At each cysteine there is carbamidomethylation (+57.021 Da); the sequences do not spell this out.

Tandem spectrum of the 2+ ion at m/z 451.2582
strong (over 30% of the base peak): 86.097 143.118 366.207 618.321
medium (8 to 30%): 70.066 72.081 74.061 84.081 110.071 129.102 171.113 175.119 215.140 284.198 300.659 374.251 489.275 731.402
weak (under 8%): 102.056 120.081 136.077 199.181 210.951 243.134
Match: GLLEDKAR - near certain, 99%
PTMs: none | Elemental formula: C38H68N12O13 | Theoretical neutral mass: 900.5029 Da | Matched intensity: 84% | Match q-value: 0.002 | Order not fixed by the main ion series: G1-L2, K6-A7
Annotated peaks:
  175.119 y1 +R
  374.251 y3 +KA
  489.275 y4 +D
  618.321 y5 +E
  731.402 y6 +L
  366.207 y6++
  171.113 b2 +GL
  284.198 b3 +L
  300.659 y5-H2O++
  143.118 a2
  215.140 LE-CO internal
  243.134 LE internal
  84.081 K-NH3 immonium
  86.097 L/I immonium
  102.056 E immonium

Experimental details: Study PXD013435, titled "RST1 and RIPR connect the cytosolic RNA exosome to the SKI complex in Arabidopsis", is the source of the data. Taxon: Arabidopsis thaliana. Experimental condition: strain: Col-0; material: flower buds. The protease here was trypsin. Which instrument? Q Exactive.